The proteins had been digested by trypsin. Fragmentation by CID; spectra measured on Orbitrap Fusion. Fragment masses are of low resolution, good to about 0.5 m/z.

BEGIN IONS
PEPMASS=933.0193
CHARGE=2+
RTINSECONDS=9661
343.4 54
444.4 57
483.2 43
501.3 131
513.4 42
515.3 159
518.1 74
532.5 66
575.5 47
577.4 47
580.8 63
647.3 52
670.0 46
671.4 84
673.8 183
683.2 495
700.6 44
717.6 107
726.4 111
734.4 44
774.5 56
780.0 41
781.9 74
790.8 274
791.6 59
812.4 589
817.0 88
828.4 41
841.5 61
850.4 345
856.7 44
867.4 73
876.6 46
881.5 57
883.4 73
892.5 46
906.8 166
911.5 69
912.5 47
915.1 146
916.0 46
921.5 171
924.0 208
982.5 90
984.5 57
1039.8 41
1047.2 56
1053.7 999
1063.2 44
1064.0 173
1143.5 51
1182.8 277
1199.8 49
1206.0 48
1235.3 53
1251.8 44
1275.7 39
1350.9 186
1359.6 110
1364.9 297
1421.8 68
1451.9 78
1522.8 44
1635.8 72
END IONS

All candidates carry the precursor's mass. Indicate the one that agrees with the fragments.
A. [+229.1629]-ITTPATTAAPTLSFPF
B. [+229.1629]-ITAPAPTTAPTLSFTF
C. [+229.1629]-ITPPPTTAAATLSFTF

Option B. In terms of matched b and y ions, the counts are 5 for A, 19 for B and 8 for C.

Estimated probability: 0.99
Peak assignments: 501.3 y4, 812.4 y7, 883.4 y8, 984.5 y9, 1182.8 y11, 1350.9 y13, 1421.8 y14, 1522.8 y15, 343.4 b1, 444.4 b2, 515.3 b3, 683.2 b5, 881.5 b7, 982.5 b8, 1053.7 b9, 1251.8 b11, 1364.9 b12, 1451.9 b13, 483.2 y4-H2O, 924.0 precursor-H2O^2